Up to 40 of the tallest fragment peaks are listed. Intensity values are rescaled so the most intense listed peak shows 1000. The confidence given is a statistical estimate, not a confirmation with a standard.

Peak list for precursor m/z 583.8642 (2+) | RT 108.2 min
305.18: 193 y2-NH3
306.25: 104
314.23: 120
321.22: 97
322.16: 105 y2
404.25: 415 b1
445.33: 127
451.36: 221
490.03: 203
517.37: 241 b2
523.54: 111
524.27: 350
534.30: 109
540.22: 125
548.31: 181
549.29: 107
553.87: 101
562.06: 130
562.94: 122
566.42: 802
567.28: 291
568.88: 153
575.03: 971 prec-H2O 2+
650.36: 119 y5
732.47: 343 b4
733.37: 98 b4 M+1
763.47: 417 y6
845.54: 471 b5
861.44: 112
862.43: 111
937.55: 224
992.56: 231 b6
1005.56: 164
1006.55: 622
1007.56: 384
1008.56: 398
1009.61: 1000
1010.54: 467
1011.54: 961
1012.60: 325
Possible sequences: {"[TMTpro]-VLSQIFR": "confident"}
Formula: C48[13C]7H92N12[15N]2O13
Calculated monoisotopic mass: 1165.7144 Da
Bonds covered: 5 of 6
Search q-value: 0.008
Species: Homo sapiens

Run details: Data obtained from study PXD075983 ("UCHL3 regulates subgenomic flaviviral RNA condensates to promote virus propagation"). Taxonomy: Homo sapiens. Experimental condition: strain: HEK293; material: streptavidin pulldown of cell lysate; extract: biotinylated proteins (BASU proximity labelling, streptavidin enrichment); mixed conditions: ZIKV sfRNA-BoxB or control RNA motif, Zika virus or mock infection. Protease for the digest: trypsin. Instrument: Q Exactive HF, CID. MS2 resolution: low (0.5 m/z tolerance).